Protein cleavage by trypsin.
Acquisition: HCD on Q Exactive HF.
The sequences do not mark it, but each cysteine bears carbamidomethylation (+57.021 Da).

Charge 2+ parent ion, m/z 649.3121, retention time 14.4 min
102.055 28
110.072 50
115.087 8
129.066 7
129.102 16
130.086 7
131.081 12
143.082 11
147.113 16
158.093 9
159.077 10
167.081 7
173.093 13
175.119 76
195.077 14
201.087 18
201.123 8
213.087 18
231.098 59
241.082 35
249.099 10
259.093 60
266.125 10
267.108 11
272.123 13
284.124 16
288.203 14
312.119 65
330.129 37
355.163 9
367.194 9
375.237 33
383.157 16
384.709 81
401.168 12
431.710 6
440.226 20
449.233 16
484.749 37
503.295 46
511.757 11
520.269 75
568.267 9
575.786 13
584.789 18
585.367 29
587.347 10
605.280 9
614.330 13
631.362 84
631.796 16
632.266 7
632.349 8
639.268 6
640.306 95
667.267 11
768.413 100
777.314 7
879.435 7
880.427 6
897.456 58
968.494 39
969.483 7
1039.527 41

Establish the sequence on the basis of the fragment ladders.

The precursor m/z of 649.3121 at charge 2+ translates to a neutral mass of 1296.610 Da.

y series, read from the C-terminus, beginning at water plus a proton (19.018):
y1 175.119: +156.101 = R
y2 288.203: +113.084 = L/I
y3 375.237: +87.034 = S
y4 503.295: +128.058 = Q
y6 768.413: +265.118 = a gap, perhaps H + Q
y7 897.456: +129.043 = E
y8 968.494: +71.038 = A
y9 1039.527: +71.033 = A
Last y ion to whole peptide (MH+): 258.09 = tentatively E + E

b-ion ladder, read starting at the N-terminus, from a single proton (1.007):
b2 259.093: +258.086 = tentatively E + E
b3 330.129: +71.036 = A
b4 401.168: +71.039 = A
b6 667.267: +266.099 = a gap, perhaps E + H

Given the precursor mass, the b ion at 667.267 and the y ion at 768.413 break bonds that are 137.06 apart: H
Given the precursor mass, the b ion at 667.267 and the y ion at 503.295 break bonds that are 128.06 apart: Q

What the steps support is [gap 258.086]AAEHQQSLR; they leave the rest open. L = Leu or Ile.

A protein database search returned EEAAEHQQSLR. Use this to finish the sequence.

- EE: calculated 258.085, observed 258.086
Its calculated mass is 1296.606 Da, and the precursor gives 1296.610.

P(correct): 0.99
Annotation:
768.413: y6+
640.306: precursor-H2O++
384.709: y6++
175.119: y1+
520.269: y9++
312.119: b3-H2O+
259.093: b2+
231.098: a2+
897.456: y7+
110.072: immonium H
503.295: y4+
1039.527: y9+
968.494: y8+
484.749: y8++
330.129: b3+
241.082: b2-H2O+
375.237: y3+
102.055: a1+
440.226: y7-H2O++
584.789: y10++
201.087: int. EA
449.233: y7++
383.157: b4-H2O+
288.203: y2+
614.330: y5-NH3+
575.786: y10-H2O++
272.123: int. EAA
173.093: int. EA-CO
401.168: b4+
267.108: int. EH
511.757: y9-NH3++
143.082: int. AA
667.267: b6+
266.125: int. HQ
249.099: int. EH-H2O
158.093: y1-NH3+
201.123: int. SL
115.087: int. AA-CO
777.314: b7-H2O+
879.435: y7-H2O+
880.427: y7-NH3+